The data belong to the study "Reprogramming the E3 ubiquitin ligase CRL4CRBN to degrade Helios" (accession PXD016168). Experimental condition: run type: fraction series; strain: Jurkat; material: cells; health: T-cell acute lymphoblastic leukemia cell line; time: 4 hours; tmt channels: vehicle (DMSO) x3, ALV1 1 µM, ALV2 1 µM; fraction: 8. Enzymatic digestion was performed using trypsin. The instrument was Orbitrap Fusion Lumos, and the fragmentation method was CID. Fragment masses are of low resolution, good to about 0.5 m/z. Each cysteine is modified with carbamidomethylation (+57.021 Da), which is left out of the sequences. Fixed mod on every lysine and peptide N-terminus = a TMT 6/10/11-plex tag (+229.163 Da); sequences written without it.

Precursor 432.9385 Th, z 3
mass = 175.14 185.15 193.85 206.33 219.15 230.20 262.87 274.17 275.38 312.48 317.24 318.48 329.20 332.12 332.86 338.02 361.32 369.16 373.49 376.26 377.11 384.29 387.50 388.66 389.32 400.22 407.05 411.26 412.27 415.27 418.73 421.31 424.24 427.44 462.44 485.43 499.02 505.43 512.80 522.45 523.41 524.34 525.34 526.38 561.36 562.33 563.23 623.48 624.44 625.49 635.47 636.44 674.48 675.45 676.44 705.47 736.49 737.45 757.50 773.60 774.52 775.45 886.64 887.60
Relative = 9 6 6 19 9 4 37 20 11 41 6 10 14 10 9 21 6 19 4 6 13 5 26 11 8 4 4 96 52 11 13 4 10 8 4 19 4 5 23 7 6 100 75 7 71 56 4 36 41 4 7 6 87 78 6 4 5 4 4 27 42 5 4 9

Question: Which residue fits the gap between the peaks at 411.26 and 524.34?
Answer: Observed difference: 113.08. Matching residue: leucine or isoleucine (L/I). Residue mass: 113.08.

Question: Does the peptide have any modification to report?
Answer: None.

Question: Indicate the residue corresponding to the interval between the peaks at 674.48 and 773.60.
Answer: Observed 99.12, residue mass 99.07, matched to valine (V).

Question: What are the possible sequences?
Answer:
1. SPFLVLHVR (0.99)

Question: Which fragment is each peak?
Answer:
y1 175.14
y3++ 206.33
y4++ 262.87
y2 274.17
y5++ 312.48
b1 317.24
b4++ 338.02
y6++ 369.16
b5++ 387.50
y3 411.26
b7++ 512.80
y4 524.34
b3 561.36
y5 623.48
b4 674.48
y6 736.49
b5 773.60
b6 886.64

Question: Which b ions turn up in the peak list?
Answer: b1, b3, b4, b5, b6 and b7.

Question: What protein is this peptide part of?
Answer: Probable E3 ubiquitin-protein ligase HERC3 (HERC3, Q15034), residues 699 to 707.